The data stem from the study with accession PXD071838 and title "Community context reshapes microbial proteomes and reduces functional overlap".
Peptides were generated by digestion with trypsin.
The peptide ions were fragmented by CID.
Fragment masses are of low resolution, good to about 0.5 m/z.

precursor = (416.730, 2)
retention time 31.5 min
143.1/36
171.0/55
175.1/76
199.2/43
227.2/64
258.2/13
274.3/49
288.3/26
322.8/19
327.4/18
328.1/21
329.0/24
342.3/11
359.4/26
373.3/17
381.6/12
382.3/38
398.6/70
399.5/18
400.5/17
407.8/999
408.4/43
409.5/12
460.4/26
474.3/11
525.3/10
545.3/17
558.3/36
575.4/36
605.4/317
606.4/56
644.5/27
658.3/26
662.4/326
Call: GLSDTALR
Confidence: very strong
Competing matches: none
Modifications: none
Chemical formula: C34H61N11O13
Intensity explained: 65%
Bonds covered: 6 of 7
Measured neutral mass: 831.445 Da
Fragment annotation: 143.1 a2, 171.0 b2, 175.1 y1, 359.4 y3, 407.8 prec-H2O++, 460.4 y4, 545.3 b6, 558.3 y5-NH3, 575.4 y5, 644.5 y6-H2O, 658.3 b7, 662.4 y6